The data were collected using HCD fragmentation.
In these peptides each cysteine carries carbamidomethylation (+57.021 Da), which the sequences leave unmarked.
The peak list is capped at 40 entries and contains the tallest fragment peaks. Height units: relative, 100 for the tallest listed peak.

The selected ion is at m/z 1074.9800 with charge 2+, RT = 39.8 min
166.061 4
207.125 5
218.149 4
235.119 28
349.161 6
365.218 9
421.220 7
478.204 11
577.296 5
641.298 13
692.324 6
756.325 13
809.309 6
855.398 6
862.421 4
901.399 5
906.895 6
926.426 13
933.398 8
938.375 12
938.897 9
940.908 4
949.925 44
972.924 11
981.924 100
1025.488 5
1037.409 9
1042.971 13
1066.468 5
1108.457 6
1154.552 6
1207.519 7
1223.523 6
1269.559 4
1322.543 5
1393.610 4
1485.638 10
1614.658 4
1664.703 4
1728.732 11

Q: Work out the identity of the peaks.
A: {"207.125": "internal PH-CO", "218.149": "y2", "235.119": "internal PH", "349.161": "internal PHN", "365.218": "y3", "421.220": "b4", "478.204": "internal PHNE", "577.296": "y5-CH4SO", "641.298": "y5", "692.324": "y6-CH4SO", "756.325": "y6", "855.398": "y7", "901.399": "y16-CH4SO²⁺", "926.426": "y8", "933.398": "y16²⁺", "949.925": "y17-CH4SO²⁺", "972.924": "y17-H2O²⁺", "981.924": "y17²⁺", "1025.488": "y9", "1042.971": "parent-CH4SO²⁺", "1066.468": "parent-NH3²⁺", "1154.552": "y10", "1223.523": "b11", "1269.559": "y11", "1393.610": "b13", "1485.638": "y13", "1614.658": "y14", "1728.732": "y15"}

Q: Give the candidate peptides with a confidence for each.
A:
1. SVPHNESEDEVAVDM[Oxidation]EFAK - 0.99

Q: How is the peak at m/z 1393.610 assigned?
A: m/z 1393.610 corresponds to b13, i.e. the first 13 residues (SVPHNESEDEVAV), charge 1+.

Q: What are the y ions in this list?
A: y2, y3, y5, y6, y7, y8, y9, y10, y11, y13, y14, y15, y16 and y17.